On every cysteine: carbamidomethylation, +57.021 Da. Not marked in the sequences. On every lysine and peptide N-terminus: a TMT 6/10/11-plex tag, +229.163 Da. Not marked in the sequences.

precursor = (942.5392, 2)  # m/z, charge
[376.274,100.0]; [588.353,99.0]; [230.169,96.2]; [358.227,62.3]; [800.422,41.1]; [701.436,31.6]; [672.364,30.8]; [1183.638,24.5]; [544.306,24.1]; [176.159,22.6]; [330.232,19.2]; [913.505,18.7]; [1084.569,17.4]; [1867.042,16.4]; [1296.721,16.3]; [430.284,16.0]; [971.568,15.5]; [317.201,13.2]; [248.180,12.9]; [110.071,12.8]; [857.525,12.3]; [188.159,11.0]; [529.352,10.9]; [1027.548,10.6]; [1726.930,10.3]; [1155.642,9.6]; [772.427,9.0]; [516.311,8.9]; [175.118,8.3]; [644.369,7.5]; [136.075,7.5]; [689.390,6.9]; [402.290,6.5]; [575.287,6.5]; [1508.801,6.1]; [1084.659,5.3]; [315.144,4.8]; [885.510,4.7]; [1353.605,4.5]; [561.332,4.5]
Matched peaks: 376.274: y1 | 588.353: y3 | 230.169: tag ion | 358.227: b1 | 800.422: b4 | 701.436: y4 | 672.364: b3 | 1183.638: b8 | 544.306: b2 | 330.232: a1 | 913.505: b5 | 1084.569: b7 | 1296.721: b9 | 971.568: y7 | 857.525: y6 | 1027.548: b6 | 1155.642: a8 | 772.427: a4 | 516.311: a2 | 644.369: a3 | 1508.801: b11 | 1084.659: y8 | 315.144: int(WQ) | 885.510: a5
Interpretation: QWQQINGVLPDK
Probability: 99%
PTMs: only the fixed ones | Chemical formula: C80[13C]8H140N20[15N]2O23 | Share of listed intensity explained: 80% | Observed mass: 1883.064 Da | Order not fixed by the main ion series: P10-D11

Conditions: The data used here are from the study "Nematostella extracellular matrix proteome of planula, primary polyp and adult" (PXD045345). Source species: Nematostella vectensis. Sample conditions: material: decellularized mesoglea (extracellular matrix). Proteolytic enzyme: trypsin. The instrument in this experiment was Q Exactive.